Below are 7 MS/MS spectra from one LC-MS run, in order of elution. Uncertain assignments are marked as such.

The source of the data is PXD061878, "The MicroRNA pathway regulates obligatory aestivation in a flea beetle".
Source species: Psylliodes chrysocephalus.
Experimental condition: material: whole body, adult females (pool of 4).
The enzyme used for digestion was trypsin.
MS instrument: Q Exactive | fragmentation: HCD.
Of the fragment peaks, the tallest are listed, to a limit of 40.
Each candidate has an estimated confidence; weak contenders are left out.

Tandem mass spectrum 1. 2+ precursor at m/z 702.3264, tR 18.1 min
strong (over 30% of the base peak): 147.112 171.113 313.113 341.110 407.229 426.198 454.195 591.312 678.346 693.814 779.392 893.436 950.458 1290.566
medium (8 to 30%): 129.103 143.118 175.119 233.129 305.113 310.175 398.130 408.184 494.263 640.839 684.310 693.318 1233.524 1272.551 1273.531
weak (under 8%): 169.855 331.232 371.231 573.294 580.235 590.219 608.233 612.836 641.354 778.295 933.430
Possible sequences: {"IGN(-17.03)GEGNTSPSPYK": "more likely than not, 70%"}
Neutral mass: 1402.638 Da
Annotation: 129.103 (y1-H2O); 143.118 (a2); 147.112 (y1); 171.113 (b2); 310.175 (y2); 341.110 (internal-GN(-17.03)GE); 407.229 (y3); 426.198 (a5); 454.195 (b5); 494.263 (y4); 591.312 (y5); 608.233 (b7-NH3); 678.346 (y6); 693.318 (precursor-H2O++); 693.814 (precursor-NH3++); 779.392 (y7); 893.436 (y8); 933.430 (y9-NH3); 950.458 (y9); 1233.524 (y12); 1272.551 (y13-H2O); 1273.531 (y13-NH3); 1290.566 (y13)

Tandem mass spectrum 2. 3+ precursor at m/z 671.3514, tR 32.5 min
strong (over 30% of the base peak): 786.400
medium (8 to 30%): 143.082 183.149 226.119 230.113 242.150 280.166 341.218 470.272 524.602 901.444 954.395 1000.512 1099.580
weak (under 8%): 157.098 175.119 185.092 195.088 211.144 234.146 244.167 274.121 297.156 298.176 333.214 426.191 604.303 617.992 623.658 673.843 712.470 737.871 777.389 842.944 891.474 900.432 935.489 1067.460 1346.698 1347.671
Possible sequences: {"AASPIPQAELNDEKVDVSK picked at isotope +1": "highly likely, 90%"}
Molecular formula: C86H143N23O32 | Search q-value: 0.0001 | Protein's organism: Psylliodes chrysocephalus | Neutral mass: 2011.032 Da (M+1 peak)
Annotation: 143.082 (b2); 230.113 (b3); 234.146 (y2); 280.166 (internal-SPI-H2O); 297.156 (internal-PQA); 298.176 (internal-SPI); 333.214 (y3); 623.658 (y17+++); 673.843 (y12++); 737.871 (y13++); 777.389 (y14-H2O++); 786.400 (y14++); 842.944 (y15++); 891.474 (y16++); 1346.698 (y12)

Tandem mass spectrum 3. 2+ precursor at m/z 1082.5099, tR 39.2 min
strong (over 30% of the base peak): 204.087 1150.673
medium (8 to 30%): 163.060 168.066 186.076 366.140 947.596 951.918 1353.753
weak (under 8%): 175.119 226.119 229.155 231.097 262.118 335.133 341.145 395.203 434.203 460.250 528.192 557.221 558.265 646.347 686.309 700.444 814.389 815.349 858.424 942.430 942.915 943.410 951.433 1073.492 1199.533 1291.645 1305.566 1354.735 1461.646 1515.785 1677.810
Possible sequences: {"HGAFC(+57.02)LETQNFPDSVNQAK picked at isotope +1": "more likely than not, 70%"}
Neutral mass: 2163.005 Da (M+1 peak)
Annotation: 460.250 (y4); 646.347 (y6); 686.309 (b6); 815.349 (b7); 858.424 (y8); 1073.492 (precursor-NH3++); 1305.566 (b11)

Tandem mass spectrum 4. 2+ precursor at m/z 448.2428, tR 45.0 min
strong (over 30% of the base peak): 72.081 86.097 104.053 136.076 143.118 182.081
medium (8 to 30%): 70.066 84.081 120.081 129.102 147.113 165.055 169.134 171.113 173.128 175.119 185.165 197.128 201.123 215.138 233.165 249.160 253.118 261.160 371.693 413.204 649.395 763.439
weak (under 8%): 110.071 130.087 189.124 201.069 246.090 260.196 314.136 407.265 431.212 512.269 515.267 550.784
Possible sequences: {"MNLEFLK picked at isotope +1": "more likely than not, 75%"}
Neutral mass: 894.471 Da (M+1 peak)
Annotation: 84.081 (Imm-K-NH3); 86.097 (Imm-L/I); 104.053 (Imm-M); 120.081 (Imm-F); 129.102 (y1-H2O); 130.087 (y1-NH3); 147.113 (y1); 246.090 (b2); 260.196 (y2); 407.265 (y3); 649.395 (y5); 763.439 (y6)

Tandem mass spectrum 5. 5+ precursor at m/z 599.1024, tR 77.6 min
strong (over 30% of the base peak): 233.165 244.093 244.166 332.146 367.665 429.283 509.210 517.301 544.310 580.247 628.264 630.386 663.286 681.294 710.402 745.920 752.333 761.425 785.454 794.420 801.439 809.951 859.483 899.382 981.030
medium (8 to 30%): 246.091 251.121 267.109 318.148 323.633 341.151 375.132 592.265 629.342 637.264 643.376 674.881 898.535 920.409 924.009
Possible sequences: {"HEAGNATAFMNEVQAAAEHLLAAVDGKPK picked at isotope +1": "almost certain, 99%"}
Molecular formula: C129H204N38O42S | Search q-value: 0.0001 | Protein's organism: Psylliodes chrysocephalus | Neutral mass: 2990.476 Da (M+1 peak)
Annotation: 244.093 (internal-NE); 244.166 (y2); 246.091 (internal-MN); 267.109 (b2); 332.146 (b7-H2O++); 341.151 (b7++); 367.665 (b8-H2O++); 375.132 (internal-MNE); 429.283 (y4); 509.210 (b5); 544.310 (y5); 580.247 (b6); 628.264 (b12-H2O++); 637.264 (b12++); 643.376 (y6); 663.286 (b7-H2O); 674.881 (y13++); 681.294 (b7); 710.402 (y14++); 745.920 (y15++); 752.333 (b8); 785.454 (y8); 801.439 (y16-NH3++); 809.951 (y16++); 859.483 (y17++); 898.535 (y9); 924.009 (y18++); 981.030 (y19++)

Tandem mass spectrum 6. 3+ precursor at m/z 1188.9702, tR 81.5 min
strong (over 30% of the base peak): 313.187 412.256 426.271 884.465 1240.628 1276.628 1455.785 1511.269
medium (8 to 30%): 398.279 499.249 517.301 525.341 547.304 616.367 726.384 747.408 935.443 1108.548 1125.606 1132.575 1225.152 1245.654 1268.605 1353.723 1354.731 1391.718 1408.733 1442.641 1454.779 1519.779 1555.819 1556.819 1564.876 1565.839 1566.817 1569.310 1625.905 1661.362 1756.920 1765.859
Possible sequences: {"IQALVQ(+0.98)QGYLHEAILESLTTLDQLHMVEQIK picked at isotope +2": "about even, 45%", "IQALVQQ(+0.98)GYLHEAILESLTTLDQLHMVEQIK picked at isotope +2": "about even, 40%"}
Protein's organism: Psylliodes chrysocephalus | Neutral mass: 3563.889 Da (M+2 peak)
Annotation, assuming the first: 313.187 (b3); 398.279 (a4); 412.256 (internal-QALV); 426.271 (b4); 517.301 (y4); 525.341 (b5); 616.367 (y5); 747.408 (y6); 884.465 (y7); 1125.606 (y9); 1240.628 (y10); 1353.723 (y11); 1354.731 (y11 isotope); 1408.733 (b25++); 1454.779 (y12); 1455.785 (y12 isotope); 1511.269 (y26-NH3++); 1519.779 (y26++); 1555.819 (y13); 1556.819 (y13 isotope); 1565.839 (b14); 1569.310 (y27++); 1661.362 (y29++)

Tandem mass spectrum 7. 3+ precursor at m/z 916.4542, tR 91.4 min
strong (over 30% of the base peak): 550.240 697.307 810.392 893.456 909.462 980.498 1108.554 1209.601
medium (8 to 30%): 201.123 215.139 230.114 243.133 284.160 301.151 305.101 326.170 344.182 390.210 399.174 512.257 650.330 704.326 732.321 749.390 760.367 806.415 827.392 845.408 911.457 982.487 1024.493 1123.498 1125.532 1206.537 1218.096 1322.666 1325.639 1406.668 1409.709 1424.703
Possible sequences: {"LETLC(+57.02)DLYDTLSITQAVIFC(+57.02)NTR picked at isotope +1": "almost certain, 99%"}
Molecular formula: C119H192N30O40S2 | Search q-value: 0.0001 | Protein's organism: Psylliodes chrysocephalus | Neutral mass: 2746.341 Da (M+1 peak)
Annotation: 201.123 (internal-LS); 215.139 (a2); 230.114 (internal-TQ); 243.133 (b2); 301.151 (internal-TQA); 326.170 (b3-H2O); 344.182 (b3); 390.210 (y3); 550.240 (y4); 697.307 (y5); 704.326 (a6); 732.321 (b6); 810.392 (y6); 827.392 (b7-H2O); 845.408 (b7); 909.462 (y7); 980.498 (y8); 1108.554 (y9); 1123.498 (b9); 1206.537 (b10-H2O); 1209.601 (y10); 1409.709 (y12)